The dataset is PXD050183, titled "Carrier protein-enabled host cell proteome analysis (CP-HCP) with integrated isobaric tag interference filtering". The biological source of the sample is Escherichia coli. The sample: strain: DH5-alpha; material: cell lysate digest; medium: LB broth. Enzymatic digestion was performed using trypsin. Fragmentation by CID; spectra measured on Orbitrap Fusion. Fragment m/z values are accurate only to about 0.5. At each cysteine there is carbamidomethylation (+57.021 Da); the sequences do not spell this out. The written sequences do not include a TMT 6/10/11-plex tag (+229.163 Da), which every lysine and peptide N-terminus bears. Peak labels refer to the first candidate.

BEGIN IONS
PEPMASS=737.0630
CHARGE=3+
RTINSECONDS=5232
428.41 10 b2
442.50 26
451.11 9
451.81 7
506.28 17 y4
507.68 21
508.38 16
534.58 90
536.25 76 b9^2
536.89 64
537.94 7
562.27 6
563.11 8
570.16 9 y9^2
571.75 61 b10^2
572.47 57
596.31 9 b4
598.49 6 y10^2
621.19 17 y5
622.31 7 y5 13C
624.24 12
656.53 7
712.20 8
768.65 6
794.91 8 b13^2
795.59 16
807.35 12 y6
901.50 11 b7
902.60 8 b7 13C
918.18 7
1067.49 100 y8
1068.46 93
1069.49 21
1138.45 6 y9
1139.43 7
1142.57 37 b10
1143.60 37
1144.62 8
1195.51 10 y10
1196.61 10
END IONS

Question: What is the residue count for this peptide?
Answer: It has 18 residues.

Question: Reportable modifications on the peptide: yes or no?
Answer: No modifications to list.

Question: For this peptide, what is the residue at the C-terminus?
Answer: That is arginine (R).

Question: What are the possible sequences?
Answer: VVPAFTGLGAPYWDPYAR
Estimated confidence: secure, 99%

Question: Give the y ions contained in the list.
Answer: y4, y5, y6, y8, y9 and y10.

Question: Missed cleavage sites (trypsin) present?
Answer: The peptide contains none.

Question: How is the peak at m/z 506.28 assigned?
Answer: Identity of m/z 506.28: y4 - the last 4 residues (PYAR), charge 1+.

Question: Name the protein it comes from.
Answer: Glycerol kinase (glpK, P0A6F4), residues 345 to 362.